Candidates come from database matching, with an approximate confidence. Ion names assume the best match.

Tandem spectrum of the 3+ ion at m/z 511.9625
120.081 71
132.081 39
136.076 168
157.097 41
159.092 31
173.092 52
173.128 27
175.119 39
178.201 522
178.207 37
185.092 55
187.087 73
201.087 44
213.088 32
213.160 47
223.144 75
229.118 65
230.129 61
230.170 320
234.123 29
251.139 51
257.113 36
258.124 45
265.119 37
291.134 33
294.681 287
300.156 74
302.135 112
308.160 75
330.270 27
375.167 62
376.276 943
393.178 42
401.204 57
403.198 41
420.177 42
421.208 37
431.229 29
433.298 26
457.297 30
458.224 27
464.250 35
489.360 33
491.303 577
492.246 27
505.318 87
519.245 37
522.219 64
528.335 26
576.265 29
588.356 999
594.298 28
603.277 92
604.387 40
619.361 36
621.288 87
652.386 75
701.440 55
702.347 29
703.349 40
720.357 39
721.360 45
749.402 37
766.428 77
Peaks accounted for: 136.08 (imm(Y)), 157.10 (b2), 173.09 (TA internal), 185.09 (PD-28 internal), 201.09 (AE internal), 213.09 (PD internal), 213.16 (VL internal), 229.12 (EV internal), 230.17 (cleaved tag), 265.12 (YT internal), 294.68 (y3^2), 300.16 (AEV internal), 302.14 (TAE internal), 376.28 (y1), 393.18 (GYTA internal), 401.20 (TAEV internal), 403.20 (b4-18), 421.21 (b4), 457.30 (y6^2), 464.25 (a5), 491.30 (y2), 492.25 (b5), 588.36 (y3), 603.28 (b6-18), 621.29 (b6), 701.44 (y4), 702.35 (b7-18), 720.36 (b7)
Rank 1: VGYTAEVLLPDK(tmt)
Confidence in the match: very strong
Formula: C68[13C]4H117N14[15N]O21
Theoretical neutral mass: 1532.8653 Da
Bonds covered: 9 of 11
From protein: SEC14-like protein 4 (Sec14l4, Q8R0F9)
Precursor neutral mass: 1532.866 Da
Order not shown by the fragments: V1-G2, Y3-T4

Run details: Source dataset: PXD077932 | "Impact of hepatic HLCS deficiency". The sample derives from Mus musculus. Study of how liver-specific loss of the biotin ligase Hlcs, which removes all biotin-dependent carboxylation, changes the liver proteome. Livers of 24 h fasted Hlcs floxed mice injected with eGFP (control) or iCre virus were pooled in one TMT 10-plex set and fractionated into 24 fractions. Sample details: run type: fraction series; material: liver; genotype: Hlcs floxed; time: 24 h fasted; tmt mix: eGFP-injected control and iCre-injected Hlcs liver knockout; fraction: 16. The peptides result from digestion with trypsin. For these measurements the instrument was Orbitrap Fusion Lumos and fragmentation was done by HCD.